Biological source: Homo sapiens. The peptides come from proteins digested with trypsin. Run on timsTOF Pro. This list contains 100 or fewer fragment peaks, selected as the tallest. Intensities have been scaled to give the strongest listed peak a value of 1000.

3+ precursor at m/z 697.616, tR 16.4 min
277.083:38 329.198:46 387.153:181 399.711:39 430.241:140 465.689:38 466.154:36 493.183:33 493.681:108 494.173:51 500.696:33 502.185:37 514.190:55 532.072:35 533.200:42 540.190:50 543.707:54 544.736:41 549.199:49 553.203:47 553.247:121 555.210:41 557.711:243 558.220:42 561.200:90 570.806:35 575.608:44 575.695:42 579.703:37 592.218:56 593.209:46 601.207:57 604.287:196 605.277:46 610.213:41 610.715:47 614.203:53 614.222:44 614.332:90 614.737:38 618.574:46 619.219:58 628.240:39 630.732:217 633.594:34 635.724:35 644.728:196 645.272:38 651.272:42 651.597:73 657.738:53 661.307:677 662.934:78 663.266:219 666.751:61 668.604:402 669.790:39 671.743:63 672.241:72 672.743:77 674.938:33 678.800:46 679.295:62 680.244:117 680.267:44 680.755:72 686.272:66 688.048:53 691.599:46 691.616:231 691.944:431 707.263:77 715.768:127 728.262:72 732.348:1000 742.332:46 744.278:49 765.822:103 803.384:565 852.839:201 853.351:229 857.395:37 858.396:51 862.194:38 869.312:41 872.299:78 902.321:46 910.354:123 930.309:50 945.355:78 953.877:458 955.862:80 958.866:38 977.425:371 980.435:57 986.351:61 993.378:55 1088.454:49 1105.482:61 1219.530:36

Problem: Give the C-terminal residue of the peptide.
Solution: It is arginine (R).

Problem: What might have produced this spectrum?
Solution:
1. SPSDC[Propionamide]C[Propionamide]HNQC[Propionamide]AAGC[Propionamide]TGPR	99%

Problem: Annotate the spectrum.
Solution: y3 = 329.20, b4 = 387.15, y4 = 430.24, b8 2+ = 493.68, a5 = 533.20, y10-NH3 2+ = 544.74, b9-NH3 2+ = 549.20, y10 2+ = 553.25, b9 2+ = 557.71, b5 = 561.20, y5 = 604.29, b10-H2O 2+ = 635.72, b10 2+ = 644.73, y6 = 661.31, y17 3+ = 668.60, y12-H2O 2+ = 669.79, b11-NH3 2+ = 671.74, b11-NH3 2+ M+1 = 672.24, b11-NH3 2+ M+2 = 672.74, y12 2+ = 678.80, b11 2+ = 680.24, p-H2O 3+ = 691.62, p-NH3 3+ = 691.94, b12-NH3 2+ = 707.26, b12 2+ = 715.77, y7 = 732.35, b13 2+ = 744.28, y13 2+ = 765.82, y8 = 803.38, y14 2+ = 852.84, b7 = 872.30, y15 2+ = 910.35, y16-NH3 2+ = 945.36, y16 2+ = 953.88, b17 2+ = 958.87, y9 = 977.43, b8 = 986.35, y17-H2O 2+ = 993.38, y10-NH3 = 1088.45, y10 = 1105.48, y11 = 1219.53